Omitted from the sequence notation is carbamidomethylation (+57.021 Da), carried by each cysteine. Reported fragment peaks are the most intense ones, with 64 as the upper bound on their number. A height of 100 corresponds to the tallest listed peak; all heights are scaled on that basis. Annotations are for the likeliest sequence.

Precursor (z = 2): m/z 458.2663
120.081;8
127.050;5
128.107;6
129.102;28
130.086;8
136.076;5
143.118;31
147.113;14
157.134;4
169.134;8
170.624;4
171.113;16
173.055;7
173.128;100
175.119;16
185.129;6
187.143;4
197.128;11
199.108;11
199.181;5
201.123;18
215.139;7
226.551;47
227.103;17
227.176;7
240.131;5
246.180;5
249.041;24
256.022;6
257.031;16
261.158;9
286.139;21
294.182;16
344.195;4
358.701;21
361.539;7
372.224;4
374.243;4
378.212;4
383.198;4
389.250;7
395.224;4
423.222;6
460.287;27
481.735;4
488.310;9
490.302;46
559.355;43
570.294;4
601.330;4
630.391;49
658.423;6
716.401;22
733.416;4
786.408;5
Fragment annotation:
175.119 → y1
389.250 → y3
460.287 → y4
559.355 → y5
630.391 → y6
173.055 → b2
286.139 → b3
372.224 → y3-NH3
Call: GDIAVATLR (confidence 0.80); GDLAVATLR (confidence 0.10); GDLAVATIR (confidence 0.10)
Leucine and isoleucine cannot be told apart here.

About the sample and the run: Material from Fomitopsis pinicola was analysed. Protease used: trypsin. Data were collected on Orbitrap Exploris 480.